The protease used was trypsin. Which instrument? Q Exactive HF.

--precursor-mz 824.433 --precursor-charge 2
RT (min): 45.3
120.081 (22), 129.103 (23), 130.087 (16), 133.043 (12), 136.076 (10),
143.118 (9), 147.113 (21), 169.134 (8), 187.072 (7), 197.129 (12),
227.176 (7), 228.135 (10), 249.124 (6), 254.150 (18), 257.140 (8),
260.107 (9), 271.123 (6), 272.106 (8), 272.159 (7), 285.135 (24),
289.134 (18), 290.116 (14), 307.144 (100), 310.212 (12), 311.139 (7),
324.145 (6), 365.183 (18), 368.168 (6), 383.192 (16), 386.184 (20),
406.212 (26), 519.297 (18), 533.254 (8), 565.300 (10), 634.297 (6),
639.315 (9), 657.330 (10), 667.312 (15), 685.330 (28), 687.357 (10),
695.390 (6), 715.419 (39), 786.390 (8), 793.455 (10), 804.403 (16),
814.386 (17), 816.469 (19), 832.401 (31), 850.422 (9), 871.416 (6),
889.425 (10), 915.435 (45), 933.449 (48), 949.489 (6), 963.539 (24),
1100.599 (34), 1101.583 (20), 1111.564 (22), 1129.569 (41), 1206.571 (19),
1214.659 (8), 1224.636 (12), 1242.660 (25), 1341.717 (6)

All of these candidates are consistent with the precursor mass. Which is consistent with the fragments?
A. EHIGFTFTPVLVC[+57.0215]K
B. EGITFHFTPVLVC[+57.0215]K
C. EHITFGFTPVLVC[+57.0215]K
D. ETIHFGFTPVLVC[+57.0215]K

Option B. b and y ions matched: 13 for A, 15 for B, 13 for C and 13 for D.

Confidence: high
Fragment assignments:
* 120.08 = immonium F
* 129.10 = y1-H2O
* 130.09 = y1-NH3
* 133.04 = immonium C(cam)
* 147.11 = y1
* 169.13 = internal PV-CO
* 187.07 = b2
* 197.13 = internal PV
* 249.12 = internal TF
* 257.14 = internal FH-CO
* 260.11 = internal VC[+57.0215]
* 272.16 = a3
* 285.14 = internal FH
* 289.13 = y2-H2O
* 290.12 = y2-NH3
* 307.14 = y2
* 310.21 = internal PVL
* 383.19 = b4-H2O
* 386.18 = internal TFH
* 406.21 = y3
* 519.30 = y4
* 533.25 = internal TFHF
* 685.33 = b6
* 715.42 = y6
* 804.40 = a7
* 814.39 = b7-H2O
* 816.47 = y7
* 832.40 = b7
* 915.44 = b8-H2O
* 933.45 = b8
* 963.54 = y8
* 1100.60 = y9
* 1111.56 = b10-H2O
* 1129.57 = b10
* 1214.66 = a11
* 1224.64 = b11-H2O
* 1242.66 = b11
* 1341.72 = b12